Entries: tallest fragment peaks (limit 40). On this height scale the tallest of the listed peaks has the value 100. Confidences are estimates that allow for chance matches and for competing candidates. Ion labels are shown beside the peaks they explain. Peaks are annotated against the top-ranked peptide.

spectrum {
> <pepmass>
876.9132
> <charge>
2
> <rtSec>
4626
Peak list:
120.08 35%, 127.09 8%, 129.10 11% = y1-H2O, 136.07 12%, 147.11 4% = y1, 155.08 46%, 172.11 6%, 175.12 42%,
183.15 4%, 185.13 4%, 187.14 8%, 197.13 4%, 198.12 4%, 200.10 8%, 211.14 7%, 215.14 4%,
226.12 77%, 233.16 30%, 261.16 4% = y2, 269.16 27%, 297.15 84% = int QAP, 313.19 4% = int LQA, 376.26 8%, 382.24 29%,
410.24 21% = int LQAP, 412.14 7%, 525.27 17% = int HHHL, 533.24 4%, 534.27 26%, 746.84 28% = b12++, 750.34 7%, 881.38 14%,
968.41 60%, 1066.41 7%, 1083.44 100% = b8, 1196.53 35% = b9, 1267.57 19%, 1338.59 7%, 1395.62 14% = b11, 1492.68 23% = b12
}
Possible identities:
#1 MHHHEHHHLQAPNK (90%)
PTMs: none; Formula: C75H109N29O19S; Calculated mass: 1751.8175 Da; Precursor error: -3.2 ppm; Explained intensity: 40%; Cleavages seen: 5 of 13; Organism: Mus musculus; Neutral mass: 1751.812 Da; Order not shown by the fragments: M1-H8, Q10-A11

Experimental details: Material from Mus musculus was analysed. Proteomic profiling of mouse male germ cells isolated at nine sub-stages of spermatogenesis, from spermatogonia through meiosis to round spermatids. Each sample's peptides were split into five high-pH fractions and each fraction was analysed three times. Experimental condition: material: male germ cells; fraction: fraction 3. The enzyme used for digestion was trypsin. For these measurements the instrument was Q Exactive HF and fragmentation was done by HCD.